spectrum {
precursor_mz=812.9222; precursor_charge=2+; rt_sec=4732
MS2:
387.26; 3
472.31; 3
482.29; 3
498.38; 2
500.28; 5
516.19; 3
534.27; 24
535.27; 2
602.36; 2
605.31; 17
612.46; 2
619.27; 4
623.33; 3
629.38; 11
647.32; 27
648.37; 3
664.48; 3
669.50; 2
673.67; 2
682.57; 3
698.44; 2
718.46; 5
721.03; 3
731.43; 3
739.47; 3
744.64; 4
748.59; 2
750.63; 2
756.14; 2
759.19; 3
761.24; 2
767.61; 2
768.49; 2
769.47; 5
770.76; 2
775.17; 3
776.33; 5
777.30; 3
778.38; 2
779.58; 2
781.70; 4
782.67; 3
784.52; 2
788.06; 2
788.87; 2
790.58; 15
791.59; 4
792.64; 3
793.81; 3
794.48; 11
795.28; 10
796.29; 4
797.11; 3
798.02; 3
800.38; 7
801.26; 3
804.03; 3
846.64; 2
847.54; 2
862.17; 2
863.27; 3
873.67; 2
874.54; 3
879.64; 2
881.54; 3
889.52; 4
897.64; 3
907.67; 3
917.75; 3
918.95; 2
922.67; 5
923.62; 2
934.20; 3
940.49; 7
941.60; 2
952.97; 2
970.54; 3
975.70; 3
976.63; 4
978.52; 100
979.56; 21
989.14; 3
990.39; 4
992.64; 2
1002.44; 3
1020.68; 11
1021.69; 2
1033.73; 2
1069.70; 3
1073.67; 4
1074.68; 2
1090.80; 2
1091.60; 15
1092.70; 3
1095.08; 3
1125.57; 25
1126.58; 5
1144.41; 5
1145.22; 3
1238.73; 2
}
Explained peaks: 978.52: y8; 647.32: b6; 1125.57: y9; 534.27: y4; 979.56: y8 isotope; 605.31: y5; 1091.60: b10; 629.38: b6-18; 1020.68: b9; 500.28: b5; 718.46: y6; 1126.58: y9 isotope; 889.52: b8-18; 1073.67: b10-18; 1092.70: b10 isotope; 881.54: y7; 648.37: b6 isotope; 472.31: a5; 387.26: b4; 482.29: b5-18; 1238.73: y10; 1021.69: b9 isotope; 1074.68: b10-18 isotope; 535.27: y4 isotope
Peptide matches:
- LASDLFPYLAPFDR - 99%
Modifications: none; Monoisotopic mass: 1623.8297 Da; Explained intensity: 54%; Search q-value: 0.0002; Observed mass: 1623.830 Da

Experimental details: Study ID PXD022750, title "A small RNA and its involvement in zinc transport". Source species: Haloferax volcanii. Conditions of this sample: strain: H66; genotype: wild type; material: cells; extract: cytosolic fraction; medium: Hv-Ca medium with uracil; time: exponential phase (OD650 0.6-0.74). Protein digestion was performed with trypsin. MS2 spectra: CID, acquired on LTQ Orbitrap Velos. Fragment tolerance: 0.5 m/z.